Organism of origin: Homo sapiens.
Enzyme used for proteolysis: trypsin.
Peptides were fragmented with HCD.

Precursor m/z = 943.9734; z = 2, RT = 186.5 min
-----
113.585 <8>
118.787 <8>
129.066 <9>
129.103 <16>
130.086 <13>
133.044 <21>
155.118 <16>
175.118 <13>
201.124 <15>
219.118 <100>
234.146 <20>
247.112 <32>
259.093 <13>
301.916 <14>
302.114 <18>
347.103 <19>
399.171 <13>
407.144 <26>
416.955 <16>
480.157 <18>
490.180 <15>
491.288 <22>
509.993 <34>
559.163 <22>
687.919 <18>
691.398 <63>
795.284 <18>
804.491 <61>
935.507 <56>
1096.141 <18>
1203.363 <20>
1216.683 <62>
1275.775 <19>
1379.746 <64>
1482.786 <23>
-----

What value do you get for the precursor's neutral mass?
In daltons, 1885.932, from (m/z − 1.00728) × 2.

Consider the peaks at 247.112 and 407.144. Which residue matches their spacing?
The gap comes to 160.032. The residue that fits is cysteine (C) with carbamidomethylation, residue mass 160.031.

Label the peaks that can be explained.
234.15 -> y2+ +SK, 491.29 -> y5+ +GSL, 691.40 -> y7+ +SL, 804.49 -> y8+ +L, 1216.68 -> y12+, 1379.75 -> y13+ +Y, 247.11 -> b2+ +M(ox)V, 407.14 -> b3+ +C(cam), 129.10 -> y1-H2O+, 130.09 -> y1-NH3+, 490.18 -> b4-H2O+, 219.12 -> a2+, 201.12 -> internal LS, 133.04 -> immonium C(cam)

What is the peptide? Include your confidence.
M(ox)VC(cam)TYGNQILSLGSLSK
Confidence: 99%